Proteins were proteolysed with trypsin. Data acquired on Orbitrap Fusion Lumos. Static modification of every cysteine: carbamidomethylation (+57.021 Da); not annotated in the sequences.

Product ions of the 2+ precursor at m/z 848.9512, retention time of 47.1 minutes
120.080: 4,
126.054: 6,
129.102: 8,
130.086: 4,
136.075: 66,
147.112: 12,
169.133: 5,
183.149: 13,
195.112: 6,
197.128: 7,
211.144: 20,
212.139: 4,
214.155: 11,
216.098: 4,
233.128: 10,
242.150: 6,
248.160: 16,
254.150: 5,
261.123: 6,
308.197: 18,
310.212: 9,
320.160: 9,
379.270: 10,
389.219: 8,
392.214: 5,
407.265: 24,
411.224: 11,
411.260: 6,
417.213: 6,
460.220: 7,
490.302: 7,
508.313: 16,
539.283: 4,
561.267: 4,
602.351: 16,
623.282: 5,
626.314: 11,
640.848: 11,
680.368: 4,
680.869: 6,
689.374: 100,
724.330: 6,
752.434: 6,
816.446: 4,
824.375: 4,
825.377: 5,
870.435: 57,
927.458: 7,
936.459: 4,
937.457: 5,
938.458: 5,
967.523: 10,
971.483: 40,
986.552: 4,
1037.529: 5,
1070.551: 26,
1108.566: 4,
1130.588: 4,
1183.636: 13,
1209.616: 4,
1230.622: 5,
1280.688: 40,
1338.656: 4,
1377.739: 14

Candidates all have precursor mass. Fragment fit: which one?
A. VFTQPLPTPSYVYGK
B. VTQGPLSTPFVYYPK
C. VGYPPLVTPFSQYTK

Best fit: C
Matching the b and y ions to the spectrum gives 1 for A, 1 for B and 15 for C.

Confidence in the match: 0.99
Fragment ions: 120.08 is F immonium; 129.10 is a2; 130.09 is y1-NH3; 136.08 is Y immonium; 147.11 is y1; 183.15 is int(PL-CO); 195.11 is int(PP); 211.14 is int(PL); 216.10 is int(SQ); 233.13 is int(YP-CO); 248.16 is y2; 261.12 is int(YP); 308.20 is int(PPL); 310.21 is int(PLV); 320.16 is b3; 389.22 is a4; 407.27 is int(PPLV); 411.22 is y3; 411.26 is int(PLVT); 417.21 is b4; 460.22 is int(PFSQ); 508.31 is int(PPLVT); 539.28 is y4; 623.28 is int(PFSQY); 626.31 is y5; 640.85 is y11^2; 680.37 is y12-H2O^2; 680.87 is y12-H2O^2 isotope; 689.37 is y12^2; 724.33 is int(PFSQYT); 870.44 is y7; 971.48 is y8; 1070.55 is y9; 1183.64 is y10; 1280.69 is y11; 1377.74 is y12
Likely interfering peptide: QIILDEGIVDPISGTK [z=2] - 242.15 is b2; 392.21 is y4; 602.35 is y6; 816.45 is y8; 986.55 is y10; 1230.62 is y12